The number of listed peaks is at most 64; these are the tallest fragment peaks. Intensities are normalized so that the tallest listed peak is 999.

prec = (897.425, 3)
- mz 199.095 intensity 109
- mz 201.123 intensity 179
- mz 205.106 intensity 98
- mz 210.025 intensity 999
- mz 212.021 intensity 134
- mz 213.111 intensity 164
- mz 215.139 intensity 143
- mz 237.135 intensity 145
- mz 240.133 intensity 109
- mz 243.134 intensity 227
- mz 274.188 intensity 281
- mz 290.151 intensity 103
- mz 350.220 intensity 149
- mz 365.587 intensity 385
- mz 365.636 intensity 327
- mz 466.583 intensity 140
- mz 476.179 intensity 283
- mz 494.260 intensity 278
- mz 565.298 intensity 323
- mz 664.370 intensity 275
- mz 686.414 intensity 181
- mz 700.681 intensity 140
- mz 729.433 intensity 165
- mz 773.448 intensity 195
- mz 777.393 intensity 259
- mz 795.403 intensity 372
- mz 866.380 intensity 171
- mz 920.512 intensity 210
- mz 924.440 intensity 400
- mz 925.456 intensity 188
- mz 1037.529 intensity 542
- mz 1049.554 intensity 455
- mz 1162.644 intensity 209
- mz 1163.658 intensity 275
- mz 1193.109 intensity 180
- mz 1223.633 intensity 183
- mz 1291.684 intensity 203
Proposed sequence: ISC[Carbamidomethyl]EVYNLGTGN[Deamidated]GTSVLEMVAAFEK (probable, 85%); or another sequence or form (outside chance, 15%)
Elemental formula: C116H184N28O41S2
Backbone bonds with an ion: 10 of 24
Peak annotations:
- 201.123: b(2)
- 290.151: int(AAF)
- 476.179: int(SC[Carbamidomethyl]EV)
- 494.260: y(4)
- 565.298: y(5)
- 664.370: y(6)
- 777.393: y(15)(2+)
- 795.403: y(7)
- 866.380: b(7)
- 924.440: y(8)
- 1037.529: y(9)
- 1223.633: y(11)

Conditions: Sample origin: Arabidopsis thaliana. Recorded for this sample: strain: Col-0; material: seedlings; time: 2 weeks old. Digestion: trypsin. The measurements used Q Exactive as the mass spectrometer and HCD for fragmentation.